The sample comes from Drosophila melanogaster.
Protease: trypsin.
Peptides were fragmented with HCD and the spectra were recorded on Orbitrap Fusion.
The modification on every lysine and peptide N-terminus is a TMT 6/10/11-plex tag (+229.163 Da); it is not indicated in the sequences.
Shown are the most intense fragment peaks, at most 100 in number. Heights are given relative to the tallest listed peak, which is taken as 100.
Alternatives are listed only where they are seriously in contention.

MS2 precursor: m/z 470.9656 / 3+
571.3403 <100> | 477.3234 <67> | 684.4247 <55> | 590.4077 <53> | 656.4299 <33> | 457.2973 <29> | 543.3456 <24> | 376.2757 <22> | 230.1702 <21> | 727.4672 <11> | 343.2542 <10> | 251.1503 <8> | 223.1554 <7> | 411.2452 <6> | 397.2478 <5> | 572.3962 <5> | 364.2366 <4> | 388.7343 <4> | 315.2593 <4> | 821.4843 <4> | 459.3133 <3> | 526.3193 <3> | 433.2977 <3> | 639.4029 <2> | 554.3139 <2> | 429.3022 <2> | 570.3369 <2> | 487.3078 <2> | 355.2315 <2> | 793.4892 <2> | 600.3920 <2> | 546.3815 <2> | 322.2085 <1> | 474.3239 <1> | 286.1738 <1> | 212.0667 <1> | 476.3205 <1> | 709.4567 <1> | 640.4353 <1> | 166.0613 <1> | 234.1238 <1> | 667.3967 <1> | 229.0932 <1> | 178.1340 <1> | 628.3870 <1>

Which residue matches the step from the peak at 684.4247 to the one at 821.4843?
The observed gap, 137.0596, agrees with the residue mass of histidine (H), 137.0589.

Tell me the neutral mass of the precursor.
Applying (m/z − 1.00728) × 3 yields 1409.875 Da.

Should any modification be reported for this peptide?
No modifications to list.

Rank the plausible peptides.
LNNLHLTK, probability 99%

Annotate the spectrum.
223.16,internal-LH-CO
229.09,internal-NN
230.17,tag ion
251.15,internal-LH
315.26,a1
343.25,b1
355.23,y4-H2O(2+)
364.24,y4(2+)
376.28,y1
411.25,b5(2+)
429.30,a2
457.30,b2
459.31,y2-H2O
477.32,y2
543.35,a3
554.31,b3-NH3
571.34,b3
572.40,y3-H2O
590.41,y3
656.43,a4
667.40,b4-NH3
684.42,b4
709.46,y4-H2O
727.47,y4
793.49,a5
821.48,b5

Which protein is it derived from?
Large ribosomal subunit protein eL14 (RpL14, P55841), residues 52 to 59; it is shared, with other genes numbering 1.

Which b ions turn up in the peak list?
b1, b2, b3, b4 and b5.

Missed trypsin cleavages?
Missed cleavages: none.